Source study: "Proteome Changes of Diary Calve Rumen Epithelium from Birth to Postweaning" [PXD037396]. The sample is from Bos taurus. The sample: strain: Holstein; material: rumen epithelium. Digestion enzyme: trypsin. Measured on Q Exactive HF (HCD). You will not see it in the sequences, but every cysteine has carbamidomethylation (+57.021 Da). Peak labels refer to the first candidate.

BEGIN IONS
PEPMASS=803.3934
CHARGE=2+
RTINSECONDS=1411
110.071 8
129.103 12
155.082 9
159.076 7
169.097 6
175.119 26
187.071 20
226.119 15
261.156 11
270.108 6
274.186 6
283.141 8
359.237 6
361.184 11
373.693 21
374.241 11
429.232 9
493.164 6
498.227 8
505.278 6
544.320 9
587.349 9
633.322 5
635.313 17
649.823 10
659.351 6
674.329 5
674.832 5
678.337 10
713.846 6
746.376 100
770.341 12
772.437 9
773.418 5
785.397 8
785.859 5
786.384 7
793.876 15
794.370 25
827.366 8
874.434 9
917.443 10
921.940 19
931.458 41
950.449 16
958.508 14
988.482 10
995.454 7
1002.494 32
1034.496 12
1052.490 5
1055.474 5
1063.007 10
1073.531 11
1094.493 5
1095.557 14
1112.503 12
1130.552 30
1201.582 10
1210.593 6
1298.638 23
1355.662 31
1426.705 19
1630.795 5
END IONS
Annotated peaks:
261.156 y(2) +NK
635.313 y(6)
917.443 y(9) +GPQ
988.482 y(10) +A
746.376 b(7)
373.693 b(7)²⁺
129.103 y(1)-H2O
Candidates:
* KMNMLAGPQPYGGNK | fairly high, 90%
Monoisotopic mass: 1604.7803 Da; Precursor mass error: -5.0 ppm; Share of listed intensity explained: 21%; Bond coverage: 5 of 14; Source protein: Tankyrase 1 binding protein 1 (TNKS1BP1, A0A3Q1N4H7); Location: 80-94; Protein's organism: Bos taurus; Observed mass: 1604.772 Da